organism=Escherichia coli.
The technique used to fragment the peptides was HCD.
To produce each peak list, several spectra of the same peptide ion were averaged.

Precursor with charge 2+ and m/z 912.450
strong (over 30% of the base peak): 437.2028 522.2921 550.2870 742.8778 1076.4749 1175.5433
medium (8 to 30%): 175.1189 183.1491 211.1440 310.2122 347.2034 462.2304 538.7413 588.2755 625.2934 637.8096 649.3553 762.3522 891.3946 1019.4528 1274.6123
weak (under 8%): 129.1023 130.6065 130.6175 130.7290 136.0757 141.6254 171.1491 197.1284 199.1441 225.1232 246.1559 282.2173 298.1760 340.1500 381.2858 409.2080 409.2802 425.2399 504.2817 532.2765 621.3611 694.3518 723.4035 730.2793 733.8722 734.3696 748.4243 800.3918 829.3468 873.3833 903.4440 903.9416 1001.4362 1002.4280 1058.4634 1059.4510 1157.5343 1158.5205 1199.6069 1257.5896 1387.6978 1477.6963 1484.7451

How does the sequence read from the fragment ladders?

Since the precursor at m/z 912.450 has charge 2+, its neutral mass is 1822.885 Da.

The y series goes from the C-terminus, and its starting value is water plus a proton (19.018):
y1 175.1189: +156.1011 = R
y2 246.1559: +71.0370 = A
y3 347.2034: +101.0475 = T
y4 462.2304: +115.0270 = D
y5 625.2934: +163.0630 = Y
y6 762.3522: +137.0588 = H
y7 891.3946: +129.0424 = E
y8 1019.4528: +128.0582 = Q
y9 1076.4749: +57.0221 = G
y10 1175.5433: +99.0684 = V
y11 1274.6123: +99.0690 = V
y12 1387.6978: +113.0855 = L/I
y13 1484.7451: +97.0473 = P
From the last y ion up to MH+: 339.15 = an unread stretch

Starting from a proton (1.007), the b series reads from the N-terminus:
b ion 225.1232: +224.1159 = an unread stretch
b ion 340.1500: +115.0268 = D
b ion 437.2028: +97.0528 = P
b ion 550.2870: +113.0842 = L/I
b ion 649.3553: +99.0683 = V
b ion 748.4243: +99.0690 = V
b ion 1199.6069: +451.1826 = an unread stretch
b ion 1477.6963: +278.0894 = tentatively D + Y, or F + M, or M + M(+15.99), order unknown
What is left from the last b ion to MH+ less water: 328.19 = an unread stretch

Partial sequence: [224.1159]DPLVVGQEHYDTAR. Each L may be isoleucine.

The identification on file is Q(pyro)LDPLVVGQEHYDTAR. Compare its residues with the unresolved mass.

224.1159 Da is Q(pyro)L, whose residues add up to 224.116.
Whole peptide: calculated 1822.885 Da, measured 1822.885.

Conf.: very high, 99%
Identified fragments: 136.0757 [Y immonium], 171.1491 [int VV-CO], 175.1189 [y1], 183.1491 [int PL-CO], 197.1284 [a2], 199.1441 [int VV], 211.1440 [int PL], 225.1232 [b2], 246.1559 [y2], 310.2122 [int PLV], 340.1500 [b3], 347.2034 [y3], 409.2080 [a4], 409.2802 [int PLVV], 425.2399 [int DPLV], 437.2028 [b4], 462.2304 [y4], 522.2921 [a5], 532.2765 [b5-H2O], 538.7413 [y9(2+)], 550.2870 [b5], 588.2755 [y10(2+)], 621.3611 [a6], 625.2934 [y5], 637.8096 [y11(2+)], 649.3553 [b6], 694.3518 [y12(2+)], 733.8722 [y13-H2O(2+)], 734.3696 [y13-NH3(2+)], 742.8778 [y13(2+)], 748.4243 [b7], 762.3522 [y6], 800.3918 [y14(2+)], 873.3833 [y7-H2O], 891.3946 [y7], 903.4440 [precursor-H2O(2+)], 903.9416 [precursor-NH3(2+)], 1001.4362 [y8-H2O], 1002.4280 [y8-NH3], 1019.4528 [y8], 1058.4634 [y9-H2O], 1059.4510 [y9-NH3], 1076.4749 [y9], 1157.5343 [y10-H2O], 1158.5205 [y10-NH3], 1175.5433 [y10], 1199.6069 [b11], 1257.5896 [y11-NH3], 1274.6123 [y11], 1387.6978 [y12], 1477.6963 [b13], 1484.7451 [y13]